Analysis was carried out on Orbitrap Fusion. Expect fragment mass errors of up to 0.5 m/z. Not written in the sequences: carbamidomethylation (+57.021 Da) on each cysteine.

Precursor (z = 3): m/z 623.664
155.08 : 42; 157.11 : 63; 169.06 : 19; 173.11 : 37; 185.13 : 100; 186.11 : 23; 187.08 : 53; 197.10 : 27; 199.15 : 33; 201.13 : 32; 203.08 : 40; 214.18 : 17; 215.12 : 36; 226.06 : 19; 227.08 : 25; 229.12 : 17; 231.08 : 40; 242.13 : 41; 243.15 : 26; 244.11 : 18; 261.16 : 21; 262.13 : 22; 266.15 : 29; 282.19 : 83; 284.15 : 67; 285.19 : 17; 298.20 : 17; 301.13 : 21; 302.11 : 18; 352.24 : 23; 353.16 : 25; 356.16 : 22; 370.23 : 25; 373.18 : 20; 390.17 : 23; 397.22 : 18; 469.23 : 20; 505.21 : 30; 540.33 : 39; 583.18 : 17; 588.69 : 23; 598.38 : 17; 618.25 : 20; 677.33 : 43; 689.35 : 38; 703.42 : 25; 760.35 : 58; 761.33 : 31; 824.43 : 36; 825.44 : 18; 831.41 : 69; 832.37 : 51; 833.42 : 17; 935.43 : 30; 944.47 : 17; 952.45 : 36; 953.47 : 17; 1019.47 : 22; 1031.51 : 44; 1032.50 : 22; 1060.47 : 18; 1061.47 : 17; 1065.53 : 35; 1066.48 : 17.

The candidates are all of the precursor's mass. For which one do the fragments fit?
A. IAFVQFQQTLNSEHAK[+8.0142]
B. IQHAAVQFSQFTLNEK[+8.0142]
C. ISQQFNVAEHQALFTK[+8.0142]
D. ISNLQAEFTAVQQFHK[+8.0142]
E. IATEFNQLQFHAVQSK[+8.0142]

Choose E, IATEFNQLQFHAVQSK[+8.0142].

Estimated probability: 99%
Assignments: 155.08 y1, 242.13 y2, 370.23 y3, 469.23 y4, 540.33 y5, 677.33 y6, 824.43 y7, 952.45 y8, 1065.53 y9, 356.16 y9(3+), 185.13 b2, 353.16 y3-17, 397.22 b4-18, 157.11 a2, 825.44 y7+i, 953.47 y8+i, 1066.48 y9+i